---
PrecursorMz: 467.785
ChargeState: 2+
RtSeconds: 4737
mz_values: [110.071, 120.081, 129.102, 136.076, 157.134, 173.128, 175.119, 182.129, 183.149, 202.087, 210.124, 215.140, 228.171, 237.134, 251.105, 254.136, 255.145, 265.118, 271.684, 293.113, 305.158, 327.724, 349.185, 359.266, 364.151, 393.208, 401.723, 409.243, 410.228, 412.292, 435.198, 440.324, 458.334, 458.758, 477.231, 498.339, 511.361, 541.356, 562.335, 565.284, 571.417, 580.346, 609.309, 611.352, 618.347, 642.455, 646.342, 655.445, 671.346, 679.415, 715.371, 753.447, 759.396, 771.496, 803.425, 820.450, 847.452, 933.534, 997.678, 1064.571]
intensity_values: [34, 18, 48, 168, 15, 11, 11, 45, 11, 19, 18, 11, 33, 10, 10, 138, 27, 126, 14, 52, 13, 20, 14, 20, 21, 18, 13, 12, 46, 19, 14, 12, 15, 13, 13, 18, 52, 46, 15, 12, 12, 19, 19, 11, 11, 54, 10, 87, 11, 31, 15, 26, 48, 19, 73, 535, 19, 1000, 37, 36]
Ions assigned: y3 359.27, y4 458.33, y5 571.42, y6 642.46, y7 771.50, b2 293.11, b3 364.15, b4 477.23, y4-H2O 440.32, a2 265.12, immonium Y 136.08
Assignment: YEALVKVI - 99%
Intensity explained: 15%
Backbone bonds with an ion: 5 of 7
Protein's organism: Homo sapiens

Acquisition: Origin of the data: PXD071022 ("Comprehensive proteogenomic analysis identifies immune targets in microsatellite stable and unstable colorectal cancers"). The sample under study is from Homo sapiens. Recorded for this sample: material: primary tumor tissue (large intestine); clinical group: mucinous adenocarcinoma; extract: HLA class I peptides (W6/32 immunoprecipitation). Data were acquired on peptides that had not been treated with a protease. Spectra from Orbitrap Ascend.